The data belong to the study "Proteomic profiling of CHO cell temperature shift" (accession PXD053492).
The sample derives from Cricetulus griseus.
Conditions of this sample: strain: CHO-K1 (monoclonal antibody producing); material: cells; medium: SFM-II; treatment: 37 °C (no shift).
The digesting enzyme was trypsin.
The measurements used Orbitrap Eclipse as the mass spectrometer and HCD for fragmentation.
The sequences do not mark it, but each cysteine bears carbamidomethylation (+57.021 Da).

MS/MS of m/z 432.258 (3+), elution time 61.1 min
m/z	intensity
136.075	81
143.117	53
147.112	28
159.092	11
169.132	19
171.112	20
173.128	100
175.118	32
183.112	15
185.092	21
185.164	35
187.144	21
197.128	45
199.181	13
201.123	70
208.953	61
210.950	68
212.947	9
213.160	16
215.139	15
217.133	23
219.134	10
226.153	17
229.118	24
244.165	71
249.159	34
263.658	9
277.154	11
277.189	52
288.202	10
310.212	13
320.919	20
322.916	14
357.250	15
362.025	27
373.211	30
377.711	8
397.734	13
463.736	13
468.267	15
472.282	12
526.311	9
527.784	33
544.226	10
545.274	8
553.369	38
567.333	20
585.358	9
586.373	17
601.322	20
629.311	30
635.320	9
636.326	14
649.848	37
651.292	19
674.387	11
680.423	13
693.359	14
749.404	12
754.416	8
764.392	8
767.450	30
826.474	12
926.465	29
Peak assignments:
y1	147.112
y2	244.165
y3	357.250
y5	553.369
y5²⁺	277.189
b5	629.311
y2-H2O	226.153
a5	601.322
Proposed sequence: LKEEELPVIPK
Estimated probability: 99%
Calculated monoisotopic mass: 1293.7544 Da | Explained intensity: 17% | Backbone bonds with an ion: 5 of 10 | Measured neutral mass: 1293.752 Da | Order not fixed by the main ion series: L1-E5, P7-V8